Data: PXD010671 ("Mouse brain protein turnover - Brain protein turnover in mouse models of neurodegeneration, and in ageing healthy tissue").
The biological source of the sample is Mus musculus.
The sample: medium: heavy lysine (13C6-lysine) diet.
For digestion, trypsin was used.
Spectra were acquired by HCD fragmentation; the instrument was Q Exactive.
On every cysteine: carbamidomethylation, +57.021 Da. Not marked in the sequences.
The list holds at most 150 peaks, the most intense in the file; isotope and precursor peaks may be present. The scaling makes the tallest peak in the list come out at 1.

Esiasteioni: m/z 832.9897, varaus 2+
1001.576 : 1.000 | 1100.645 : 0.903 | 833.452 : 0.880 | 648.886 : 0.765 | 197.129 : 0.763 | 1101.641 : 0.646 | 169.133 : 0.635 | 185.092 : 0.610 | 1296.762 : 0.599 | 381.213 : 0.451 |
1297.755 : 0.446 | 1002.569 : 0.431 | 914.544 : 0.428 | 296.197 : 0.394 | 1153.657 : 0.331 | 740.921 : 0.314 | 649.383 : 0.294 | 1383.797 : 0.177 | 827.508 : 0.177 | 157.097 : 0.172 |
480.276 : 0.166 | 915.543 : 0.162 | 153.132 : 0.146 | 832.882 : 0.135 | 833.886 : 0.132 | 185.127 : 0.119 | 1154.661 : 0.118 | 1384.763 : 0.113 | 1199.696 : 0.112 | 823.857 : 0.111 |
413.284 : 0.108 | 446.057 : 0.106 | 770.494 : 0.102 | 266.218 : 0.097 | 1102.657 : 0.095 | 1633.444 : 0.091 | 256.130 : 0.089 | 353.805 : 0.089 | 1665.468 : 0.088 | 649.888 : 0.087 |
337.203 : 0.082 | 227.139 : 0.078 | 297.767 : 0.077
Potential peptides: {"IAPSPVVSSGPFLFIK(+6)": 0.99}
Elemental formula: C75[13C]6H127N17O20
Monoisotopic mass: 1663.9645 Da
Share of listed intensity explained: 76%
Bonds covered: 12 of 15
Protein match: Neuropilin-1 (Nrp1, P97333)
Position in protein: 107-122
Protein's organism: Mus musculus
Peak annotations: {"153.132": "y1", "157.097": "int PS-CO", "169.133": "int PV-CO", "185.092": "int PS", "185.127": "b2", "197.129": "int PV", "256.130": "int APS", "266.218": "y2", "296.197": "int PVV", "381.213": "int PSPV", "413.284": "y3", "648.886": "y12^2", "649.383": "y12^2+i", "649.888": "y12^2+2i", "740.921": "y14^2", "770.494": "y6", "827.508": "y7", "914.544": "y8", "915.543": "y8+i", "1001.576": "y9", "1100.645": "y10", "1101.641": "y10+i", "1199.696": "y11", "1296.762": "y12", "1297.755": "y12+i", "1383.797": "y13"}